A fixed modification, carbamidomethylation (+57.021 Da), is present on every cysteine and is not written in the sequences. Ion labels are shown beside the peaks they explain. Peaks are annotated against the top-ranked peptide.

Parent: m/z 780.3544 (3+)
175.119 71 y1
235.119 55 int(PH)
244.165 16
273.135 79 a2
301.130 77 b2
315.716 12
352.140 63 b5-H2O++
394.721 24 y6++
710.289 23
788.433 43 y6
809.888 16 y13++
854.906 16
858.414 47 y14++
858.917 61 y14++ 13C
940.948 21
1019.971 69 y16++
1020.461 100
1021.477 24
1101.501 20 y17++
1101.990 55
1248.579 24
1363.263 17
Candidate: HYCYPHFTCAVDTENIRR
Estimated probability: 90%
Next best: nothing close
Modified residues: only the fixed ones | Monoisotopic mass: 2338.0372 Da | Precursor error: +1.8 ppm

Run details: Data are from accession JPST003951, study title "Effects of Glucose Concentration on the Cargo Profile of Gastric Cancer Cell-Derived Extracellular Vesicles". The sample was obtained from Mus musculus. Sample details: strain: GAN-KP gastric cancer cells; material: extracellular vesicles from conditioned medium. The digest was prepared with trypsin. Instrument of acquisition: Q Exactive.